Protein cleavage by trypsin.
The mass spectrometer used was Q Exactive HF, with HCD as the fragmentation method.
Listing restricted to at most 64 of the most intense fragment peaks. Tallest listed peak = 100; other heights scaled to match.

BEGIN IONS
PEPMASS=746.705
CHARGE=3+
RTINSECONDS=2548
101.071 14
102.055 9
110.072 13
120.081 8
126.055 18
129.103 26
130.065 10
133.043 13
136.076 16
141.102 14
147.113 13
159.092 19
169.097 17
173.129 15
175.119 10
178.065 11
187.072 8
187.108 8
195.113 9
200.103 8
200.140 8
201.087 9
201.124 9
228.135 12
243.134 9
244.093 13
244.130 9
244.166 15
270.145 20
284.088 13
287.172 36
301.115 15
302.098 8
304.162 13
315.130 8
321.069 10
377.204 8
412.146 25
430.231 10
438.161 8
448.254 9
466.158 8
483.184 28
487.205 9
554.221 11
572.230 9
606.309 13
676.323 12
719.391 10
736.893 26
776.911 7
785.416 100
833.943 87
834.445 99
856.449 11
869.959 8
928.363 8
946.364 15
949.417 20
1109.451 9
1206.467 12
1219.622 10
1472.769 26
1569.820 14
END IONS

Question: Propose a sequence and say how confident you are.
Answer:
1) EGDQAAPPPGVSYIHITQTEK | almost certain

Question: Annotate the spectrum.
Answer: 101.071 -> imm. Q; 102.055 -> a1; 110.072 -> imm. H; 129.103 -> y1-H2O; 136.076 -> imm. Y; 141.102 -> internal AP-CO; 147.113 -> y1; 169.097 -> internal AP; 187.072 -> b2; 187.108 -> internal VS; 195.113 -> internal PP; 200.103 -> internal QA; 244.093 -> internal DQ; 244.130 -> y4-H2O 2+; 284.088 -> b3-H2O; 301.115 -> internal GDQ; 302.098 -> b3; 315.130 -> internal DQA; 377.204 -> y3; 412.146 -> b4-H2O; 448.254 -> internal PPPGV; 483.184 -> b5-H2O; 554.221 -> b6-H2O; 572.230 -> b6; 606.309 -> y5; 719.391 -> y6; 736.893 -> y13 2+; 776.911 -> y14-NH3 2+; 785.416 -> y14 2+; 833.943 -> y15 2+; 834.445 -> y15 2+ isotope; 856.449 -> y7; 1219.622 -> y10; 1472.769 -> y13; 1569.820 -> y14

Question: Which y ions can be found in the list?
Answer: y1, y3, y5, y6, y7, y10, y13, y14 and y15.